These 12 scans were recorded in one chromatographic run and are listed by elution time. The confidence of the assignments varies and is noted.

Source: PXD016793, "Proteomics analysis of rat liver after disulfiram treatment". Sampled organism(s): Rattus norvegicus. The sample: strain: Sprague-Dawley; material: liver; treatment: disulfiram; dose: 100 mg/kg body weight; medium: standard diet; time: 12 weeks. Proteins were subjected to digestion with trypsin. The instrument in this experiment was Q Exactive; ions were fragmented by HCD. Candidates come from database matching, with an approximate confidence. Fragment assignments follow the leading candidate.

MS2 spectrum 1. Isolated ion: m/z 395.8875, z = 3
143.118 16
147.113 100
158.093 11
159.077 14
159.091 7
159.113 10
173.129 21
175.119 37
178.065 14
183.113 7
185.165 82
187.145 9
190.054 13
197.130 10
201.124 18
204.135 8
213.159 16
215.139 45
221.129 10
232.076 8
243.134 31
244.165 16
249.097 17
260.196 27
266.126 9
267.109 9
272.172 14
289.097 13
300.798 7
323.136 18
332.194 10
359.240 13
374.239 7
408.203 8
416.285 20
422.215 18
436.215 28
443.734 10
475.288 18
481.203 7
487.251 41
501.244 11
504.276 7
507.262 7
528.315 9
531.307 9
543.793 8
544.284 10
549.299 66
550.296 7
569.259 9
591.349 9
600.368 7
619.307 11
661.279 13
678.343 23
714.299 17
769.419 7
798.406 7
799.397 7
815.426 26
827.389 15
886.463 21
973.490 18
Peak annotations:
147.11	y1
185.17	a2
213.16	b2
260.20	y2
374.24	y3
443.73	y8(2+)
475.29	y4
487.25	y9(2+)
543.79	y10(2+)
798.41	y7-NH3
815.43	y7
886.46	y8
973.49	y9
What it could be:
* VLSAD[Dehydrated]DKTNIK (0.45)
* VLSADD[Dehydrated]KTNIK (0.45)
The peaks do not settle the modification site.

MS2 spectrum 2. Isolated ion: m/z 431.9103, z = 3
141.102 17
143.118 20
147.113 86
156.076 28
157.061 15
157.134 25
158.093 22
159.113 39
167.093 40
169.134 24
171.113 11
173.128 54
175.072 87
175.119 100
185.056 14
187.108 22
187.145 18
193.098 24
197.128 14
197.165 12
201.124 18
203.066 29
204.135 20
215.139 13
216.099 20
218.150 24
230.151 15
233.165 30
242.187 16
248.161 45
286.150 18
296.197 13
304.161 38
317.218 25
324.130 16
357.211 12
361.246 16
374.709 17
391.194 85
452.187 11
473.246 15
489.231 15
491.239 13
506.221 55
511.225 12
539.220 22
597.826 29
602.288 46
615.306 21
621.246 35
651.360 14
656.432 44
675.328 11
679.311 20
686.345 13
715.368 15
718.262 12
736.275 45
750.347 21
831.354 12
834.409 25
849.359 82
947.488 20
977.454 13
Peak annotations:
147.11	y1
159.11	a2
187.11	b2
230.15	y2-H2O
248.16	y2
361.25	y3
597.83	y10(2+)
656.43	y6
834.41	b7
What it could be:
* VSQEH[Carbamidomethyl]PVVLTK (0.65)
* VSQE[Carbamidomethyl]HPVVLTK (0.05)
The peaks do not settle the modification site.

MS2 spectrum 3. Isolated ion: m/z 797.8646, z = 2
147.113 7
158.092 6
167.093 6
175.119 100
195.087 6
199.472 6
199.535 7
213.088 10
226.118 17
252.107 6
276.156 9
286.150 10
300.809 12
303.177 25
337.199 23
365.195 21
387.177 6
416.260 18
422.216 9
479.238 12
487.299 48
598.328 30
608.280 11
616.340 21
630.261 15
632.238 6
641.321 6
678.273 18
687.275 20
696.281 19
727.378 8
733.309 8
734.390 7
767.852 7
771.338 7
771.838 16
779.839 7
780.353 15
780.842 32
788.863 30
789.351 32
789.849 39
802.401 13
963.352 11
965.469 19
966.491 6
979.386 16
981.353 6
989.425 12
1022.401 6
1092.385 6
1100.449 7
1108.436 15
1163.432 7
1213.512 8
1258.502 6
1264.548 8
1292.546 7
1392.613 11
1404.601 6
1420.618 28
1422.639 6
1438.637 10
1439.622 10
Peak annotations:
158.09	y1-NH3
167.09	internal-GH-CO
175.12	y1
195.09	internal-GH
252.11	internal-GGH
286.15	y2-NH3
303.18	y2
337.20	a4
365.20	b4
416.26	y3
422.22	b5
479.24	b6
487.30	y4
598.33	y5-H2O
616.34	y5
630.26	b7
727.38	y6-H2O
788.86	precursor-H2O(2+)
789.35	precursor-NH3(2+)
789.85	precursor-NH3(2+) M+1
802.40	y7
965.47	y8
979.39	b10
1108.44	b11
1213.51	y11-NH3
1292.55	b13
1392.61	a14
1420.62	b14
What it could be:
* IGGHGGEYGEEALQR with a sodium ion in place of a proton (+21.982 Da) (unlocalised) (0.90)

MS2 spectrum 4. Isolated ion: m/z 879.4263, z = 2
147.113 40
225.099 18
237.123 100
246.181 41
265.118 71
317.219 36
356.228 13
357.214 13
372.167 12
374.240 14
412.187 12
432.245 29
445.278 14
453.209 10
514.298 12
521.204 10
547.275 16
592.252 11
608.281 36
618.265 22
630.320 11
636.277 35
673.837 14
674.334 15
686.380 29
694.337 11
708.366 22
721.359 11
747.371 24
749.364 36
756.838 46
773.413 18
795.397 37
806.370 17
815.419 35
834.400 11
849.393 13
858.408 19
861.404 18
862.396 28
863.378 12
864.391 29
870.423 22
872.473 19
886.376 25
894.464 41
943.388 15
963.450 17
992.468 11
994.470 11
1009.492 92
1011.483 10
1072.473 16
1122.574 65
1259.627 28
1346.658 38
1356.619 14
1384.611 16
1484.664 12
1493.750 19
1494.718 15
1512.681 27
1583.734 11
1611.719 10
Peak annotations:
147.11	y1
225.10	internal-SH
237.12	a2
246.18	y2
265.12	b2
356.23	y3-H2O
357.21	y3-NH3
372.17	internal-FSH
374.24	y3
412.19	b3
445.28	y4
514.30	y5-H2O
608.28	a5
618.27	b5-H2O
630.32	y12(2+)
636.28	b5
673.84	y13(2+)
674.33	y13(2+) M+1
686.38	y7
747.37	y14(2+)
749.36	b6
756.84	b14(2+)
773.41	y8
806.37	b15(2+)
870.42	precursor-H2O(2+)
872.47	y9
886.38	b7
992.47	y10-NH3
1009.49	y10
1072.47	b9
1122.57	y11
1259.63	y12
1346.66	y13
1356.62	a13
1384.61	b13
1493.75	y14
1512.68	b14
1611.72	b15
What it could be:
* TYFSHIDVSPGSAQVK and a sodium ion in place of a proton (+21.982 Da), position not fixed by the fragments (0.90)

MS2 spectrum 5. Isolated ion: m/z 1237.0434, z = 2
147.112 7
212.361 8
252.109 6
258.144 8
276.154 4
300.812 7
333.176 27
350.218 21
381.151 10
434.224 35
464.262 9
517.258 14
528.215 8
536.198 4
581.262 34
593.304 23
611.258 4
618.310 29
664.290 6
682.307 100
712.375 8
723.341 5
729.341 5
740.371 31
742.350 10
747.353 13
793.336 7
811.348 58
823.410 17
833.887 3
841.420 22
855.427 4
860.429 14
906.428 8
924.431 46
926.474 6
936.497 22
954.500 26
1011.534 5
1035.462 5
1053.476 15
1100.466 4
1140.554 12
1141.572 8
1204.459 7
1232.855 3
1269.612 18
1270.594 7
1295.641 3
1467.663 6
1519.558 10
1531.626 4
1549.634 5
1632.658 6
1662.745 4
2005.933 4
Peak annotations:
147.11	y1
252.11	internal-HN
258.14	y2-H2O
276.15	y2
333.18	y3
350.22	b3
381.15	internal-HNE
434.22	y4
464.26	b4
517.26	y5-CH4SO
528.22	internal-HNEF
581.26	y5
593.30	b5
618.31	y6-CH4SO
664.29	y6-H2O
682.31	y6
712.38	a6
723.34	b6-NH3
740.37	b6
747.35	y7-CH4SO
793.34	y7-H2O
811.35	y7
823.41	b7-H2O
841.42	b7
860.43	y8-CH4SO
906.43	y8-H2O
924.43	y8
936.50	b8-H2O
954.50	b8
1011.53	b9
1035.46	y9-H2O
1053.48	y9
1140.55	b10
1204.46	y10
1269.61	b11
1519.56	y13
1531.63	b13-H2O
1549.63	b13
1632.66	y14
1662.75	b14
What it could be:
* VIHNEFTLGEEC[Trioxidation]ELETM[Oxidation]TGEK (0.90)
Elemental formula: C102H161N25O42S2
Calculated monoisotopic mass: 2472.0672 Da
Backbone bonds with an ion: 18 of 20
Organism: Rattus norvegicus

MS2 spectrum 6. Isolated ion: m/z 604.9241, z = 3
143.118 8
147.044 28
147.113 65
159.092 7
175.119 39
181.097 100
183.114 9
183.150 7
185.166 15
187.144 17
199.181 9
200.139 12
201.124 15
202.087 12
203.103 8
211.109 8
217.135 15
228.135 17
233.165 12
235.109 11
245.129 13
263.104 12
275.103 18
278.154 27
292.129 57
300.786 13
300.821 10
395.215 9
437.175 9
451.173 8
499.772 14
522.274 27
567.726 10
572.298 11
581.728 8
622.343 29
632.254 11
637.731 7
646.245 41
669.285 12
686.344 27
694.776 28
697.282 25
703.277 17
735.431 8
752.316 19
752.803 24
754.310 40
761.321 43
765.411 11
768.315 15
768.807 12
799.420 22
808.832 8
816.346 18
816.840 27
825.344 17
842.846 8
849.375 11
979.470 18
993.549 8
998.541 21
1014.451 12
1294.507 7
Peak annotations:
147.11	y1
275.10	b2-NH3
278.15	y2
292.13	b2
522.27	y4
703.28	y11-NH3(2+)
752.32	y12-H2O(2+)
752.80	y12-NH3(2+)
761.32	y12(2+)
816.35	y13-H2O(2+)
816.84	y13-NH3(2+)
825.34	y13(2+)
1294.51	y10
What it could be:
* YQVQSQENFEPFMK with a calcium ion in place of two protons (+37.947 Da); the site is not settled (0.40)

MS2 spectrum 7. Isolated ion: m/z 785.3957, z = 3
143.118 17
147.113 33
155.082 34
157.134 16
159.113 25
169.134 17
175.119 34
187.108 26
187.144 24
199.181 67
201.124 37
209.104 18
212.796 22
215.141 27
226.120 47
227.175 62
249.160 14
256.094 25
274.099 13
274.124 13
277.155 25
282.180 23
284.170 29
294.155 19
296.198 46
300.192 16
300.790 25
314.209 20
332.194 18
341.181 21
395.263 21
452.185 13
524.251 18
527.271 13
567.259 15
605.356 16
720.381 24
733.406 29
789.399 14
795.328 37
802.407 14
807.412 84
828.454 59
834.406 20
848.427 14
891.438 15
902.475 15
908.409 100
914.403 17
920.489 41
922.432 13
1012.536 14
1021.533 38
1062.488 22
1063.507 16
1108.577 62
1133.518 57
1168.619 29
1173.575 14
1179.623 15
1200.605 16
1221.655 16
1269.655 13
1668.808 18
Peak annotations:
147.11	y1
226.12	internal-PGA
284.17	y2
452.19	b4
567.26	b11(2+)
605.36	y5
720.38	y6
789.40	y7-H2O
795.33	b7
807.41	y7
902.48	y17(2+)
908.41	b8
920.49	y8
1021.53	y9
1062.49	b10
1108.58	y10
1133.52	b11
1221.66	y11
What it could be:
* AADH[Carbamidomethyl]VEDLPGALSTLSDLHAHK (0.60)
* [Carbamidomethyl]-AADHVEDLPGALSTLSDLHAHK (0.05)
The peaks do not settle the modification site.

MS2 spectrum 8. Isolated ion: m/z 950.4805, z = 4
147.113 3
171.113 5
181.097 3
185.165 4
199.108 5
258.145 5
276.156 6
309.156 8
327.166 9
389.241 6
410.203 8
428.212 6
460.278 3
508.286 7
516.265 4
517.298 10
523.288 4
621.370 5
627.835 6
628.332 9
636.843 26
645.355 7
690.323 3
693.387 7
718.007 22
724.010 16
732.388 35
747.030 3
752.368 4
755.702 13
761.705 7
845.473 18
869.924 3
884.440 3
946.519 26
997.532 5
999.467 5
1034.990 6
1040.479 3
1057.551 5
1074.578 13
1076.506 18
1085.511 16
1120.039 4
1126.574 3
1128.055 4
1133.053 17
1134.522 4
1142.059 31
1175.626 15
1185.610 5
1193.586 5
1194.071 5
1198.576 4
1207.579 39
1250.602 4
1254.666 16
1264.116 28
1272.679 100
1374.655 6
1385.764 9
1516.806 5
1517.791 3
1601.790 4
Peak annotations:
147.11	y1
171.11	internal-PT-CO
181.10	internal-PT-H2O
185.17	a2
199.11	internal-PT
258.15	y2-H2O
276.16	y2
309.16	internal-PTQ-H2O
327.17	internal-PTQ
389.24	y3
428.21	internal-PTQT
460.28	y4
508.29	b5
516.27	b9(2+)
517.30	y5
621.37	b6
627.84	y12-H2O(2+)
628.33	y6-NH3
636.84	y12(2+)
645.36	y6
690.32	b20(3+)
693.39	y13(2+)
724.01	b21(3+)
732.39	y7
761.71	b22(3+)
845.47	y8
869.92	b16(2+)
946.52	y9
999.47	b19(2+)
1034.99	b20(2+)
1057.55	y10-NH3
1074.58	y10
1076.51	b21-H2O(2+)
1085.51	b21(2+)
1133.05	b22-H2O(2+)
1142.06	b22(2+)
1175.63	y11
1198.58	b23-H2O(2+)
1207.58	b23(2+)
1254.67	y12-H2O
1264.12	b24(2+)
1272.68	y12
1374.66	b12
1385.76	y13
1516.81	y14
1601.79	b15
What it could be:
* VISHAISEH[Carbamidomethyl]VEDAGVHSGDATLMLPTQTISQGAIEK (0.65)
* VISHAISE[Carbamidomethyl]HVEDAGVHSGDATLMLPTQTISQGAIEK (0.05)
The peaks do not settle the modification site.

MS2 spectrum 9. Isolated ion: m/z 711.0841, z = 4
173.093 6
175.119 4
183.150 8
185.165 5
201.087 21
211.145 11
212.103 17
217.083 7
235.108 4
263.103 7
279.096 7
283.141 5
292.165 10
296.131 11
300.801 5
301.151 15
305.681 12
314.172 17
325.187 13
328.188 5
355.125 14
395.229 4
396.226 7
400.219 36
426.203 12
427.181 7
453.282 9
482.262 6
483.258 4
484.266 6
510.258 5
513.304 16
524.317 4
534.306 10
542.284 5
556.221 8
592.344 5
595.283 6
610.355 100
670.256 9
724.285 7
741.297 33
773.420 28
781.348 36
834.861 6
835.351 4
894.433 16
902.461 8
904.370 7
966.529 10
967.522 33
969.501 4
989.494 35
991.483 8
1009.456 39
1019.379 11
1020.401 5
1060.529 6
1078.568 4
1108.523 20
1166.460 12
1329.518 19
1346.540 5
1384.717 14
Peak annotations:
183.15	internal-PL-CO
211.15	internal-PL
212.10	internal-PN
217.08	internal-SE
235.11	internal-AY
263.10	internal-DF
279.10	internal-YD
283.14	y3-H2O
292.17	internal-YK
296.13	b3
301.15	y3
305.68	y6(2+)
325.19	internal-PNL
396.23	internal-PNLA
400.22	y4
427.18	b4
453.28	internal-KPNL
483.26	internal-PNLAS
513.30	y5
556.22	b5
592.34	y6-H2O
610.36	y6
670.26	b6
741.30	b7
773.42	y7
834.86	b14(2+)
902.46	y8
904.37	b8
989.49	y9
1019.38	b9
1060.53	y10
1166.46	b10
1329.52	b11
1384.72	y13
What it could be:
* GTHMENAYDFYKPNLASEYPLVD[Dehydrated]GK (0.90)
Elemental formula: C129H185N31O40S
Calculated monoisotopic mass: 2840.3116 Da
Backbone bonds with an ion: 19 of 24
Organism: Rattus norvegicus

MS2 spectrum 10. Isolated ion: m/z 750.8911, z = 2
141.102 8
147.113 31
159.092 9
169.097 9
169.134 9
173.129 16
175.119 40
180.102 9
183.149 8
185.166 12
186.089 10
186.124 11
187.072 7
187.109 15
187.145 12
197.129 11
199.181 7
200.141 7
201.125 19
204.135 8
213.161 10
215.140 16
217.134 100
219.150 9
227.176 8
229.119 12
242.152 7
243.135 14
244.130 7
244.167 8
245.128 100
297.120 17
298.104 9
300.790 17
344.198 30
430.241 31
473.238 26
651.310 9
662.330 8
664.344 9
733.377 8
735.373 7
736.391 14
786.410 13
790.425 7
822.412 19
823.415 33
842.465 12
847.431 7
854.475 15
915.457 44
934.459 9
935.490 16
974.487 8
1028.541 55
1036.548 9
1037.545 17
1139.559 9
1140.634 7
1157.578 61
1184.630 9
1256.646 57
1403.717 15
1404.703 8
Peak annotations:
141.10	internal-PA-CO
169.10	internal-PA
175.12	y1
201.13	internal-VE-CO
215.14	internal-EL-CO
217.13	a2
229.12	internal-VE
243.14	internal-EL
245.13	b2
344.20	b3
430.24	y4
473.24	b4
786.41	y7
915.46	y8
1028.54	y9
1139.56	y10-H2O
1157.58	y10
1256.65	y11
1403.72	y12
What it could be:
* PFVELET[Formyl]NLPASR (0.85)
Elemental formula: C67H105N17O22
Calculated monoisotopic mass: 1499.7620 Da
Backbone bonds with an ion: 8 of 12
Organism: Rattus norvegicus

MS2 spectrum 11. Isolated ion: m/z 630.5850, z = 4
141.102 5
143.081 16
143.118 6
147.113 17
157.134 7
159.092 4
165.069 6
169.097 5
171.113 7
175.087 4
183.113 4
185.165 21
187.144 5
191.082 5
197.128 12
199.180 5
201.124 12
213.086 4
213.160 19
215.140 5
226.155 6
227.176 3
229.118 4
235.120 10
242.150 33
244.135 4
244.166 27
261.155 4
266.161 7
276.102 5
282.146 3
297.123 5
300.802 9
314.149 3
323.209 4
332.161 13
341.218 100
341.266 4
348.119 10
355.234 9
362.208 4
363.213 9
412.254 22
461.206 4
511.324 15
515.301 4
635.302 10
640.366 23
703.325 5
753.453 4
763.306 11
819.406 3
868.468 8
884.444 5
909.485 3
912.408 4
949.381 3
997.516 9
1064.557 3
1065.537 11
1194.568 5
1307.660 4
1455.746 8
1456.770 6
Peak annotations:
141.10	internal-AP-CO
143.08	b2
147.11	y1
159.09	W immonium
169.10	internal-AP
171.11	y3(2+)
185.17	internal-VL-CO
187.14	internal-TI-CO
197.13	internal-TI-H2O
201.12	internal-DI-CO
213.16	internal-VL
215.14	internal-TI
226.16	y2-H2O
229.12	internal-DI
235.12	internal-PH
242.15	b3
244.17	y2
266.16	internal-HK
323.21	y3-H2O
332.16	internal-LW[Dioxidation]
341.22	y3
348.12	internal-W[Dioxidation]E
355.23	b4
362.21	internal-FTI
363.21	internal-PHK
412.25	y4
461.21	internal-LW[Dioxidation]E
511.32	y5
640.37	y6
703.33	internal-PFTIED
753.45	y7
868.47	y8
909.49	y16(2+)
997.52	y9
1064.56	b9
What it could be:
* AAVLW[Dioxidation]EPHKPFTIEDIEVAPPK (0.85)
Elemental formula: C118H179N27O34
Calculated monoisotopic mass: 2518.3108 Da
Backbone bonds with an ion: 14 of 21

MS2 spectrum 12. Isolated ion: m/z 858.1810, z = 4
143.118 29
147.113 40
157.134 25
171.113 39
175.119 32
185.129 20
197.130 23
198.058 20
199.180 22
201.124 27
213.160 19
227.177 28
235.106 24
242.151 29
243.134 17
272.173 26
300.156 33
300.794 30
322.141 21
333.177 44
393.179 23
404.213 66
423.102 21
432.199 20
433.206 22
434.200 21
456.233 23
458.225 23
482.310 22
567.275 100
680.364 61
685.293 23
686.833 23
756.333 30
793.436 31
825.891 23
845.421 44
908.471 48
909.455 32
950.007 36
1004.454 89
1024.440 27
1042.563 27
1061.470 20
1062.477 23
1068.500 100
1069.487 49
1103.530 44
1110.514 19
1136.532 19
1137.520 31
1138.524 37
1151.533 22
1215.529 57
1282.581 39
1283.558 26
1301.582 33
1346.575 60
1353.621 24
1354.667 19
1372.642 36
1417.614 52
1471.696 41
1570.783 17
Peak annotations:
147.11	y1
242.15	internal-AAV
333.18	y3
404.21	y4
423.10	internal-M[Oxidation]C[Carbamidomethyl]D
567.28	y5
680.36	y6
908.47	y8
1042.56	b21(2+)
1068.50	y9
1151.53	y10-CH4SO
1215.53	y10
1282.58	y11-CH4SO
1346.58	y11
1353.62	y12-CH4SO
1417.61	y12
What it could be:
* IKKPVIAAVN[Deamidated]GYALGGGC[Carbamidomethyl]ELAMM[Oxidation]C[Carbamidomethyl]DIIYAGEK (0.70)
* IKKPVIAAVNGYALGGGC[Carbamidomethyl]ELAMM[Oxidation]C[Carbamidomethyl]DIIYAGEK isolated at M+1 (0.20)
Either deamidation, or the instrument picked a heavier isotope.
Organism: Rattus norvegicus